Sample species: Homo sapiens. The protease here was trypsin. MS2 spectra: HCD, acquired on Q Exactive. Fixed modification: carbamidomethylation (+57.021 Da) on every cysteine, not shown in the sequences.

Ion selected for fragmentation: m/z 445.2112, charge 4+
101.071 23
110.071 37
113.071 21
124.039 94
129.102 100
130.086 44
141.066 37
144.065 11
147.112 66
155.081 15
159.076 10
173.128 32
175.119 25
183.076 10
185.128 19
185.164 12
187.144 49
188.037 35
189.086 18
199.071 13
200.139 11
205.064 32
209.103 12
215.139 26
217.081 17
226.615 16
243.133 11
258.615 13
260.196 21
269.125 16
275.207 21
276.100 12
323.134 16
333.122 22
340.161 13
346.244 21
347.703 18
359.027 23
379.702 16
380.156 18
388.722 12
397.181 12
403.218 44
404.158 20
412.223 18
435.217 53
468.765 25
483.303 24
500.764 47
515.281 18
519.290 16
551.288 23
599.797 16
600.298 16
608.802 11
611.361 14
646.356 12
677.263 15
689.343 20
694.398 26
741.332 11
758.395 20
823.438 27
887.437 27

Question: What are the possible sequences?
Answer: GM(+15.99)QAGTDTLEM(+15.99)QHAKK
Conf.: very high, 99%
Alternative assignments: none found

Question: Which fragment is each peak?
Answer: immonium Q (101.071), immonium H (110.071), y1-H2O (129.102), y1-NH3 (130.086), b2-CH4SO (141.066), y1 (147.112), b2 (205.064), b3-CH4SO (269.125), y2 (275.207), b3 (333.122), b4-CH4SO (340.161), y3 (346.244), y6-CH4SO++ (347.703), y6++ (379.702), b5-CH4SO (397.181), b4 (404.158), y7-H2O++ (435.217), y8-CH4SO++ (468.765), y4 (483.303), y8++ (500.764), y9-CH4SO++ (519.290), y9++ (551.288), y10-H2O++ (599.797), y10-H2O++ iso1 (600.298), y10++ (608.802), y5 (611.361), y6-CH4SO (694.398), y6 (758.395), y7-CH4SO (823.438), y7 (887.437)

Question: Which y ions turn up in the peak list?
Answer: y1, y2, y3, y4, y5, y6, y7, y8, y9 and y10.

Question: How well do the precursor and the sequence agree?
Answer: theoretical_mz=445.2106; error=+1.2 ppm.

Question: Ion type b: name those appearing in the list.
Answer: b2, b3 and b4.

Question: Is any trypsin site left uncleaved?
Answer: Cleavage did not occur after K15; the total is 1.